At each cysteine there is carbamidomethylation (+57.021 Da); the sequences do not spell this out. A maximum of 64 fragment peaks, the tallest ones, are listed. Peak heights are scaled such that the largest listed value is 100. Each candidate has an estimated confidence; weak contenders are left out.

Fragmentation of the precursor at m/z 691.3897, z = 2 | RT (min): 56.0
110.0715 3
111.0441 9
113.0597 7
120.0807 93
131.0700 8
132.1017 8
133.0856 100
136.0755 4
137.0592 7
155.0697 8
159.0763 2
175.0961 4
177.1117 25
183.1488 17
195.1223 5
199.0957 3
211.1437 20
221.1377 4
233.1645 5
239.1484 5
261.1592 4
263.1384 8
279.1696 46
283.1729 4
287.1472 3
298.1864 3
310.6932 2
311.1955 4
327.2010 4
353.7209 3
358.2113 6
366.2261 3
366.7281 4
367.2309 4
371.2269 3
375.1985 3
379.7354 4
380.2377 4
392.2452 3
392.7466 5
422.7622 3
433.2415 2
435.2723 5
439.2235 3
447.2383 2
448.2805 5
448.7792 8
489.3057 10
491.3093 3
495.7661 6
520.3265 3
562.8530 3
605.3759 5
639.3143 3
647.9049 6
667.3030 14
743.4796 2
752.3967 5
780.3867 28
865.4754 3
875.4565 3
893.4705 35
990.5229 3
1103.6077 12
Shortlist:
1. DATIEHLLPIFL - firm, 98%
Modified residues: none
Elemental formula: C66H104N14O18
Error: -0.3 ppm
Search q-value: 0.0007
Observed mass: 1380.765 Da
Specificity: one end was not made by the enzyme
Order not fixed by the main ion series: D1-H6
Peak labels:
Imm-F: 120.0807
y2: 279.1696
b8: 893.4705
b7: 780.3867
internal-LP: 211.1437
internal-LP-CO: 183.1488
b6: 667.3030
b10: 1103.6077
y4: 489.3057
y1: 132.1017
b9++: 495.7661
internal-PIF: 358.2113
a7: 752.3967
y2-H2O: 261.1592
b9: 990.5229
Imm-H: 110.0715
b8-H2O: 875.4565
a8: 865.4754
b8++: 447.2383
a2: 159.0763

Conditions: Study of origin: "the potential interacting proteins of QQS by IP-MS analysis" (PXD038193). Origin (species): Arabidopsis thaliana. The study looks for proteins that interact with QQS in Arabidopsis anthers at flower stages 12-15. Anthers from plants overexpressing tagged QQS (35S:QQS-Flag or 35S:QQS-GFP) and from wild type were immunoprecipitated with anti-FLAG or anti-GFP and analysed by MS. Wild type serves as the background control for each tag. Recorded for this sample: material: anthers; time: flower stage 12-15; genotype: QQS overexpression (35S:QQS-Flag); extract: anti-FLAG immunoprecipitation. For digestion, trypsin was used. The measurements used LTQ as the mass spectrometer and HCD for fragmentation.